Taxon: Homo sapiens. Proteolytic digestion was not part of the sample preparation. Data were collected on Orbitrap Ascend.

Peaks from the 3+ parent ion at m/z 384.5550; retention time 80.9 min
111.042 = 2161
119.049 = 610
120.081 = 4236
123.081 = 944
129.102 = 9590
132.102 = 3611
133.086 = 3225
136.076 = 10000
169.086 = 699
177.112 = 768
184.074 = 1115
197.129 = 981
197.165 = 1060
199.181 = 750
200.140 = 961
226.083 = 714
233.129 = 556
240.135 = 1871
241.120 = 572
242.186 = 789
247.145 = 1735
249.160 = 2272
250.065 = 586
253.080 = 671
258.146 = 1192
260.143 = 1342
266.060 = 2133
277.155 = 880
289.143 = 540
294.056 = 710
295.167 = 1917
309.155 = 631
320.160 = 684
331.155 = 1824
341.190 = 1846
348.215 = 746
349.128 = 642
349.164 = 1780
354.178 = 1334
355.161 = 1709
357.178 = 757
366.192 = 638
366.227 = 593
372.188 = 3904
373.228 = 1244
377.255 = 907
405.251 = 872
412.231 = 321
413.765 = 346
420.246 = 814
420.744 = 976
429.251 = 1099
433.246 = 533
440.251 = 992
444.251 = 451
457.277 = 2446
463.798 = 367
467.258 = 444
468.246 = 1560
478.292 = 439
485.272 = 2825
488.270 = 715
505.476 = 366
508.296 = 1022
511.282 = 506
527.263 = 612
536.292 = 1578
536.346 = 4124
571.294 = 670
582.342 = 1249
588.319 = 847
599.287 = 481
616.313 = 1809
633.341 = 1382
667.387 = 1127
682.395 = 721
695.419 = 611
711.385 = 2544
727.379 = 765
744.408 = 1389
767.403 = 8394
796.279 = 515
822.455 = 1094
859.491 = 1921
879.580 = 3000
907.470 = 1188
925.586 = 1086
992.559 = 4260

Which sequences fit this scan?
KENIMKLYL, probability 99%

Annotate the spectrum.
[(136.08, "imm Y"), (536.35, "y4"), (372.19, "b3"), (132.10, "y1"), (485.27, "b4"), (457.28, "a4"), (295.17, "y2"), (240.14, "b2-18"), (616.31, "b5"), (355.16, "b3-17"), (536.29, "internal MKLY"), (468.25, "b4-17"), (744.41, "b6"), (354.18, "b3-18"), (373.23, "internal IMK"), (258.15, "b2"), (667.39, "y5"), (429.25, "b7^2+"), (277.16, "y2-18"), (405.25, "internal KLY"), (588.32, "a5"), (420.25, "b7-18^2+"), (727.38, "b6-17"), (357.18, "internal ENI"), (241.12, "b2-17"), (599.29, "b5-17"), (467.26, "b4-18")]